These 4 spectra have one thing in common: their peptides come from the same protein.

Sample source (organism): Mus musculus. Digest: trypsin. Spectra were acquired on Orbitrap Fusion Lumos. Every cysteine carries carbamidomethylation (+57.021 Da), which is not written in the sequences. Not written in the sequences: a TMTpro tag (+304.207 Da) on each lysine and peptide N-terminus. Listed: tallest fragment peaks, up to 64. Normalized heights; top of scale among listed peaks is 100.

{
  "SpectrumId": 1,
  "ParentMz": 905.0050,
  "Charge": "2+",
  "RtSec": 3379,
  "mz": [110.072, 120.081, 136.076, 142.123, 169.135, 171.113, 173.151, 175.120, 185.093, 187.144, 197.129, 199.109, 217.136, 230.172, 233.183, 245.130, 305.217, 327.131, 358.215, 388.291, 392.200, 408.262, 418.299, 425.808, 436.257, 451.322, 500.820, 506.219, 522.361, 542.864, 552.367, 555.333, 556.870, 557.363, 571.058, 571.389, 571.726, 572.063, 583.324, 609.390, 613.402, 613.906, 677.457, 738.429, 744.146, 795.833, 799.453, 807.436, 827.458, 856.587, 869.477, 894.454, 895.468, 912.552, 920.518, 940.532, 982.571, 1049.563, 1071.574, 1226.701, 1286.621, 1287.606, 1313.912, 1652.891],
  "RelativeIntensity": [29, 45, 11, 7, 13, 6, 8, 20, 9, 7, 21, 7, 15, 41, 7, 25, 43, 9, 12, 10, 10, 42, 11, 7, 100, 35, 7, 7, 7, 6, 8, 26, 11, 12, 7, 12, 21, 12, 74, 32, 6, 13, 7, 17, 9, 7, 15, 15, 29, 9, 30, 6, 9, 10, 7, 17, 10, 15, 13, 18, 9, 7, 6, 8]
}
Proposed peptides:
  MFPFIMEGTK	0.99
What each peak is: {"y1": 451.322, "y2": 552.367, "y3": 609.390, "y4": 738.429, "y5": 869.477, "y6": 982.571, "y8": 1226.701, "b1": 436.257, "b2": 583.324, "b4": 827.458, "b5": 940.532, "b6": 1071.574, "a1": 408.262, "a2": 555.333, "a4": 799.453, "internal-FP-28": 217.136, "internal-FP": 245.130, "internal-PFI": 358.215, "internal-FPF": 392.200, "immonium F": 120.081, "intact tag": 305.217}

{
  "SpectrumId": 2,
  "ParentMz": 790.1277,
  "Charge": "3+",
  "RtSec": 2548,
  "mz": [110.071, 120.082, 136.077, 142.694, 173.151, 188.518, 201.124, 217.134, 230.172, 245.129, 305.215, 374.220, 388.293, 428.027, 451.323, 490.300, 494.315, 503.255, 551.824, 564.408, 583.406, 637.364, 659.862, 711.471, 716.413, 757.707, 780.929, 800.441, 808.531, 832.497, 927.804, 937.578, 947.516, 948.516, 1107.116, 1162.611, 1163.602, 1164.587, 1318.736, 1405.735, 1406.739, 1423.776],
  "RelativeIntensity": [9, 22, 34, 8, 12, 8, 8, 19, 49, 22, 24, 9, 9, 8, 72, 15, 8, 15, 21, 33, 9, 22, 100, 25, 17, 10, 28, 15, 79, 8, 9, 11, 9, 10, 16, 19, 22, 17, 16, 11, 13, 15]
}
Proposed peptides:
  KYSDTDIEPFLK	0.99
What each peak is: {"y1": 451.323, "y2": 564.408, "y3": 711.471, "y4": 808.531, "y5": 937.578, "b3^2": 494.315, "b4^2": 551.824, "b6": 1318.736, "b6^2": 659.862, "b7^2": 716.413, "b8^2": 780.929, "internal-PF-28": 217.134, "internal-PF": 245.129, "immonium F": 120.082, "immonium Y": 136.077, "intact tag": 305.215}

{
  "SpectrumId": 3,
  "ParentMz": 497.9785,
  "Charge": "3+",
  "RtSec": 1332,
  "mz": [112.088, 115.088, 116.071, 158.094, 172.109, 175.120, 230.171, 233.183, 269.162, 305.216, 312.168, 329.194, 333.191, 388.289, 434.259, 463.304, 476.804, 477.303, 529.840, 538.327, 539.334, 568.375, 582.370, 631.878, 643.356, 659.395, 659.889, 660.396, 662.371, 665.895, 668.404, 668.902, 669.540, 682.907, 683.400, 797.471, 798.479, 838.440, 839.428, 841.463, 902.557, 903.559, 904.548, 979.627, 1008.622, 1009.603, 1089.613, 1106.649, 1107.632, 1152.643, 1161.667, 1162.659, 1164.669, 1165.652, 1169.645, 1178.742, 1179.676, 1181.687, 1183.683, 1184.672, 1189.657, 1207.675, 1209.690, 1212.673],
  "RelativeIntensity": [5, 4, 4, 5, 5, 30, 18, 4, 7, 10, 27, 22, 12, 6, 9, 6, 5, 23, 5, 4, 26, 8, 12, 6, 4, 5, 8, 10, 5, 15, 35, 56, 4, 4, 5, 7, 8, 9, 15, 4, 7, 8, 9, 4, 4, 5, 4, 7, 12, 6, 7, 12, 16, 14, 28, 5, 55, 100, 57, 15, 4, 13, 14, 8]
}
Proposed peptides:
  ESKPLPGR	0.90
What each peak is: {"y1": 175.120, "y3": 329.194, "y5": 539.334, "y7^2": 529.840, "b1": 434.259, "b3^2": 477.303, "b5^2": 582.370, "y1-17": 158.094, "y3-17": 312.168, "immonium R-17": 112.088, "intact tag": 305.216}

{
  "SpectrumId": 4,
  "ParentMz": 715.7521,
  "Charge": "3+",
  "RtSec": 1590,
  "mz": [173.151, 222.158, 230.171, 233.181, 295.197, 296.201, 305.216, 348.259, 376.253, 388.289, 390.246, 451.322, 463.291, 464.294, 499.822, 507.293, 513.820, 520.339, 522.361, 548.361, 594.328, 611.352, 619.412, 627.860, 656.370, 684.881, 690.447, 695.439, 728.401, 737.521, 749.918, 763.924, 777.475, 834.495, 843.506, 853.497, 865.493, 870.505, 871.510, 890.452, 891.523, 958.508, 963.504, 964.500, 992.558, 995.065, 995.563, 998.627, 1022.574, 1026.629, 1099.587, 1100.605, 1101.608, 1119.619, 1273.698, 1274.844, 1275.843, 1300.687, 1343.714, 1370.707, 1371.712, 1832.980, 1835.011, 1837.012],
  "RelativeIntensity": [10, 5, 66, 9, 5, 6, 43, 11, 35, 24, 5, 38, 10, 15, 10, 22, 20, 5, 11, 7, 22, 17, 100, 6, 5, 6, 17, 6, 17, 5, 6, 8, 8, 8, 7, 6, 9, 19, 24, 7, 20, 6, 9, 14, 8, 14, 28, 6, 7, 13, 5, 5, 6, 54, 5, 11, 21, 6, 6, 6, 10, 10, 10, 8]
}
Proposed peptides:
  AMSKPMGGSAPAK	0.99
What each peak is: {"y1": 451.322, "y2": 522.361, "y3": 619.412, "y4": 690.447, "y5": 777.475, "y6": 834.495, "y7": 891.523, "y8": 1022.574, "y9": 1119.619, "b1": 376.253, "b2": 507.293, "b3": 594.328, "b4": 1026.629, "b4^2": 513.820, "b6^2": 627.860, "b7^2": 656.370, "b8^2": 684.881, "b9^2": 728.401, "b10^2": 763.924, "y9-18": 1101.608, "a1": 348.259, "internal-SK": 520.339, "intact tag": 305.216}

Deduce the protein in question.
Cytoskeleton-associated protein 5 (Ckap5, A2AGT5).